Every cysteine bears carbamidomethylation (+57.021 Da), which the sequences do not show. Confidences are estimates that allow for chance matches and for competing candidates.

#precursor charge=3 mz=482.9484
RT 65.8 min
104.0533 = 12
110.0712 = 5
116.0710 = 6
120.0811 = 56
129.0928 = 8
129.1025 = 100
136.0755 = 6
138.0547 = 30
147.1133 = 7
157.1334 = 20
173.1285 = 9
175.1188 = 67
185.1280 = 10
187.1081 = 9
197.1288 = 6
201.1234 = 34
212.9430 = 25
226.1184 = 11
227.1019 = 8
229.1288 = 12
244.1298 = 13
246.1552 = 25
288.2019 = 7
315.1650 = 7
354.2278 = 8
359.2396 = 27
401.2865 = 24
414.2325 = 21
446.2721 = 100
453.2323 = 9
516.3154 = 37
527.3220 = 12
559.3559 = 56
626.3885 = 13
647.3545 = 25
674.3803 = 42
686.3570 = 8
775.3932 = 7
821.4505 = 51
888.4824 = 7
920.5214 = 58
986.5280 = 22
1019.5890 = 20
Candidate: IADKVVFDLSLAR
Posterior probability: 0.99
Competing matches: none found
Modified residues: none | Elemental formula: C66H111N17O19 | Calculated monoisotopic mass: 1445.8242 Da | Mass error: -0.6 ppm | Share of listed intensity explained: 63% | Cleavages seen: 10 of 12 | Source protein: histidine--tRNA ligase (DPMN_108081, A0A9D4K8E4) | Observed mass: 1445.823 Da | Order taken from the database: I1-A2, D3-K4
Ions assigned:
104.0533 = 12 "unassigned"
110.0712 = 5 "unassigned"
116.0710 = 6 "unassigned"
120.0811 = 56 "F immonium"
129.0928 = 8 "unassigned"
129.1025 = 100 "unassigned"
136.0755 = 6 "unassigned"
138.0547 = 30 "unassigned"
147.1133 = 7 "unassigned"
157.1334 = 20 "a2"
173.1285 = 9 "int. LS-28"
175.1188 = 67 "y1"
185.1280 = 10 "b2"
187.1081 = 9 "unassigned"
197.1288 = 6 "unassigned"
201.1234 = 34 "int. LS"
212.9430 = 25 "unassigned"
226.1184 = 11 "unassigned"
227.1019 = 8 "unassigned"
229.1288 = 12 "y2-17"
244.1298 = 13 "int. DK"
246.1552 = 25 "y2"
288.2019 = 7 "unassigned"
315.1650 = 7 "int. ADK"
354.2278 = 8 "unassigned"
359.2396 = 27 "y3"
401.2865 = 24 "unassigned"
414.2325 = 21 "int. ADKV"
446.2721 = 100 "y4"
453.2323 = 9 "unassigned"
516.3154 = 37 "unassigned"
527.3220 = 12 "b5"
559.3559 = 56 "y5"
626.3885 = 13 "b6"
647.3545 = 25 "unassigned"
674.3803 = 42 "y6"
686.3570 = 8 "unassigned"
775.3932 = 7 "unassigned"
821.4505 = 51 "y7"
888.4824 = 7 "b8"
920.5214 = 58 "y8"
986.5280 = 22 "unassigned"
1019.5890 = 20 "y9"

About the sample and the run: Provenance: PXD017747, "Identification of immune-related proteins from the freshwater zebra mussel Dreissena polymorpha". The sample was sourced from Dreissena polymorpha. Protease for the digest: trypsin. Measured on Q Exactive HF.